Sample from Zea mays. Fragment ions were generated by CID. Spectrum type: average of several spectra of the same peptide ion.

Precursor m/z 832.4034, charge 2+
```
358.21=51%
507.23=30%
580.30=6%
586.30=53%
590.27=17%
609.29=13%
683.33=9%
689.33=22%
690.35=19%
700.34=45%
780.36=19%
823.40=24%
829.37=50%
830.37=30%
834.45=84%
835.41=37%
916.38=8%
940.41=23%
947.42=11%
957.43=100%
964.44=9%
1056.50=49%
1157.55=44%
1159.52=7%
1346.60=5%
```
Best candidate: ITEYTVQENPMGPGK
Chance of being right: 99%
Mods: none; Intensity explained: 81%; Bonds covered: 7 of 14
Ion assignments: 358.21 -> y4; 586.30 -> y6; 700.34 -> y7; 829.37 -> y8; 957.43 -> y9; 1056.50 -> y10; 1157.55 -> y11; 507.23 -> b4; 835.41 -> b7; 964.44 -> b8; 940.41 -> y9-NH3; 590.27 -> b5-H2O; 689.33 -> b6-H2O; 947.42 -> b8-NH3; 1346.60 -> b12-NH3; 823.40 -> p-H2O++; 690.35 -> b6-H2O isotope; 830.37 -> y8 isotope